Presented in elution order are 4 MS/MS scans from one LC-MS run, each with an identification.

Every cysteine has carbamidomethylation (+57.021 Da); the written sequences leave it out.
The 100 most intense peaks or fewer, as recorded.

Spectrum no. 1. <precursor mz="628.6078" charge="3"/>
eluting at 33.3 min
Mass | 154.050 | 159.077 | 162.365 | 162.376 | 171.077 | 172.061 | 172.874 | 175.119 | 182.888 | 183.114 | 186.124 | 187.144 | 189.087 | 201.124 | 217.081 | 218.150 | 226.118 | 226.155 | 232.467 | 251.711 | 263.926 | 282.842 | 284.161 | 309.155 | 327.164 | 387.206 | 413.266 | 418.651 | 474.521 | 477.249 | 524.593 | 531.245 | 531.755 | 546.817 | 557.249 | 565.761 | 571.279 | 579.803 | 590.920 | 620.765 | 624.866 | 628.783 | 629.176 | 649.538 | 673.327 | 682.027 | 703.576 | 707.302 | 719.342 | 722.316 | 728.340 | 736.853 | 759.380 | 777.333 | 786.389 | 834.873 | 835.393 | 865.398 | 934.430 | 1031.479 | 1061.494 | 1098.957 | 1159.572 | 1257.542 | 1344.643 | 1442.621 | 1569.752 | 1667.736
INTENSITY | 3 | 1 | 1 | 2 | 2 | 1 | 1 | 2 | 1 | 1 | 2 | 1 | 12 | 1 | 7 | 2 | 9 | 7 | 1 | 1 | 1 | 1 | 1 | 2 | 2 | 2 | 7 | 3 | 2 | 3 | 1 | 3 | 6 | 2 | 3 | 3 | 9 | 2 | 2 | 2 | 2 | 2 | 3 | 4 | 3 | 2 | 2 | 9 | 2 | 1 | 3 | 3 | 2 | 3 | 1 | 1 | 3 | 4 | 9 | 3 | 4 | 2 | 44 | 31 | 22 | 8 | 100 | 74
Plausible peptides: {"SEPQTIS(+79.97)PEKDDMQAK": 0.99}
Mods: phosphorylation on S7 | Explained intensity: 58%
Interpreted peaks: 189.087 [a2], 201.124 [y2-NH3], 217.081 [b2], 218.150 [y2], 226.118 [internal PQ], 309.155 [internal PQT-H2O], 327.164 [internal PQT], 477.249 [y4], 531.245 [y9^2], 565.761 [y10-H3PO4^2], 707.302 [y6], 736.853 [y13-H3PO4^2], 777.333 [y13-NH3^2], 835.393 [y7], 1061.494 [y9], 1344.643 [y12-H3PO4], 1442.621 [y12], 1569.752 [y14-H3PO4], 1667.736 [y14]

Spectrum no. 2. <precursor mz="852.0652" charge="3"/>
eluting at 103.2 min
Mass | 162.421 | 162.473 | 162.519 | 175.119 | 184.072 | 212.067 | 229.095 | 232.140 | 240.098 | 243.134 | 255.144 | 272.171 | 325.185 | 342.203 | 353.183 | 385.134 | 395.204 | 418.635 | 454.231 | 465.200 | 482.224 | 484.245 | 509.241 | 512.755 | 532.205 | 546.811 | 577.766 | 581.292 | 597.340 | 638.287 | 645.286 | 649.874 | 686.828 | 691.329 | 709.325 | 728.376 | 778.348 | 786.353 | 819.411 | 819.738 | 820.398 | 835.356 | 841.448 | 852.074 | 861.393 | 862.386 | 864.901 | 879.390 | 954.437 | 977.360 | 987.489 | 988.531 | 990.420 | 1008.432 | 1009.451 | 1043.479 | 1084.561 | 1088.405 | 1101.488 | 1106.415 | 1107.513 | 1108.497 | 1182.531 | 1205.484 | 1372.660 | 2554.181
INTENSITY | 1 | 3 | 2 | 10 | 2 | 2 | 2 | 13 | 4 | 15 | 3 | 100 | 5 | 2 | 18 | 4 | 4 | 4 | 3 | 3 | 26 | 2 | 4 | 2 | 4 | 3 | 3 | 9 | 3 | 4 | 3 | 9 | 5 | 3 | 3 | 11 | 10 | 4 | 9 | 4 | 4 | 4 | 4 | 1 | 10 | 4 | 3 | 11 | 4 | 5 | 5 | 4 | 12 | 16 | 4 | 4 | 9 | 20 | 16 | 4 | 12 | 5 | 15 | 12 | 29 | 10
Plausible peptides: {"NNPIHDKS(+79.97)PVPGDDFIMLPDPR": 0.99}
Mods: phosphorylation on S8 | Explained intensity: 43% | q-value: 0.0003
Interpreted peaks: 175.119 [y1], 212.067 [b2-NH3], 229.095 [b2], 255.144 [y2-NH3], 272.171 [y2], 325.185 [internal NPI], 385.134 [internal PGDD], 484.245 [y4], 532.205 [internal PGDDF], 597.340 [y5], 645.286 [internal PGDDFI], 686.828 [y12^2], 691.329 [b6], 728.376 [y6], 819.411 [b7], 841.448 [y7], 988.531 [y8], 1084.561 [b10-H3PO4], 1182.531 [b10], 1372.660 [y12], 2554.181 [parent]

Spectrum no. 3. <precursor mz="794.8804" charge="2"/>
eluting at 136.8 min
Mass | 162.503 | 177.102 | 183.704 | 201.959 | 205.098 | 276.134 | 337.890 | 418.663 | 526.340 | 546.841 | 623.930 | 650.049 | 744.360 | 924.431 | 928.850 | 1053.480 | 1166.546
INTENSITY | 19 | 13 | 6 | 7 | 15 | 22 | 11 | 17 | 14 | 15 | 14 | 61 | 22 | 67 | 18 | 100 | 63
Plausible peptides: {"GFAFLEFESVEDAK": 0.90}
Mods: none | Explained intensity: 58% | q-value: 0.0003
Interpreted peaks: 177.102 [a2], 205.098 [b2], 276.134 [b3], 924.431 [y8], 1053.480 [y9], 1166.546 [y10]

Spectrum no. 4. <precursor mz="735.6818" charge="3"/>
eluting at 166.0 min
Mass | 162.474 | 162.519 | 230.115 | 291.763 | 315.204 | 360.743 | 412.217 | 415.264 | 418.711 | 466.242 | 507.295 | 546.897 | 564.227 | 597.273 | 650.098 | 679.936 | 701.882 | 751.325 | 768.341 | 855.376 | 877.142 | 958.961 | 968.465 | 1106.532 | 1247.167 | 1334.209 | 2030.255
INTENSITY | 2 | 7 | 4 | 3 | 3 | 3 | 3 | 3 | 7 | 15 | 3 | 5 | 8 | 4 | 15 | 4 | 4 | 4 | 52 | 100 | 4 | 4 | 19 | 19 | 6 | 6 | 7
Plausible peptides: {"AGTLSITEFADMLSGNMSGFR": 0.90}
Mods: none | Explained intensity: 70% | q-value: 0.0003
Interpreted peaks: 230.115 [b3], 412.217 [b5-H2O], 466.242 [y4], 597.273 [y5], 751.325 [y7-NH3], 768.341 [y7], 855.376 [y8], 968.465 [y9], 1106.532 [b11]

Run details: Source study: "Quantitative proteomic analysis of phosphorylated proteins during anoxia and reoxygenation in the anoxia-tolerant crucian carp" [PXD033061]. This one is from Carassius carassius. The study asks how protein phosphorylation in the brain and liver of the anoxia-tolerant crucian carp changes during anoxia and reoxygenation. Fish were kept 5 days in normoxia, 5 days in anoxia, or 5 days in anoxia followed by 1 day of reoxygenation, and phosphopeptides were quantified label-free. This deposit holds only brain runs. Conditions of this sample: material: brain; extract: phosphopeptides (TiO2 enrichment). Enzyme used for proteolysis: trypsin. Recorded on Q Exactive.